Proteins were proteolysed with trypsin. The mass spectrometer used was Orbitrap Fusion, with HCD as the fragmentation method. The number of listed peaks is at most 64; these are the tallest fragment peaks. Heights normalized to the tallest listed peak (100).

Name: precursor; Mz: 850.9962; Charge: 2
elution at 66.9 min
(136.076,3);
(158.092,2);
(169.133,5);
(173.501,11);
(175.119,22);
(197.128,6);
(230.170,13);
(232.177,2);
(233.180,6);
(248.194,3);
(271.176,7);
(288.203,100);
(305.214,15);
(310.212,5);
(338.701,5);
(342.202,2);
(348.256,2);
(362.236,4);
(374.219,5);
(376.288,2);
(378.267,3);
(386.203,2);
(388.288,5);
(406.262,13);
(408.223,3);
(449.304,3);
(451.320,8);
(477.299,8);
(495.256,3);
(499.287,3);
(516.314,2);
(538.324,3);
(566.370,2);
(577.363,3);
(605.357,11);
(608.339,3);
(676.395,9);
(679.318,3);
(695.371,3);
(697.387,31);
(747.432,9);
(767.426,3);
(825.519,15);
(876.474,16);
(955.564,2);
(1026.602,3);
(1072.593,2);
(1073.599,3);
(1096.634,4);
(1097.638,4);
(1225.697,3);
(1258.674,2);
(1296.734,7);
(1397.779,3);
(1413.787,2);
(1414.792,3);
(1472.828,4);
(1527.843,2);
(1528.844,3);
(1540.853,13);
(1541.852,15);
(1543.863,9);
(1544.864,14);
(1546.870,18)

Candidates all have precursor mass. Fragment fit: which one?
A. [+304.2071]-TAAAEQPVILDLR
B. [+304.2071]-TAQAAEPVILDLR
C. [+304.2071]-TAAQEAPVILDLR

B, namely [+304.2071]-TAQAAEPVILDLR. Matched b and y ions by option: 9 for A, 13 for B and 10 for C.

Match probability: 0.99
Peak identities: 158.092 -> y1-NH3+ | 169.133 -> int PV-CO | 175.119 -> y1+ | 197.128 -> int PV | 271.176 -> y2-NH3+ | 288.203 -> y2+ | 305.214 -> whole tag | 310.212 -> int PVI | 342.202 -> int ILD | 378.267 -> a1+ | 386.203 -> y3-NH3+ | 406.262 -> b1+ | 449.304 -> a2+ | 477.299 -> b2+ | 499.287 -> y4-NH3+ | 516.314 -> y4+ | 538.324 -> int PVILD | 577.363 -> a3+ | 605.357 -> b3+ | 676.395 -> b4+ | 747.432 -> b5+ | 825.519 -> y7+ | 876.474 -> b6+ | 1072.593 -> b8+ | 1096.634 -> y10+ | 1097.638 -> y10+ iso1 | 1413.787 -> b11+ | 1414.792 -> b11+ iso1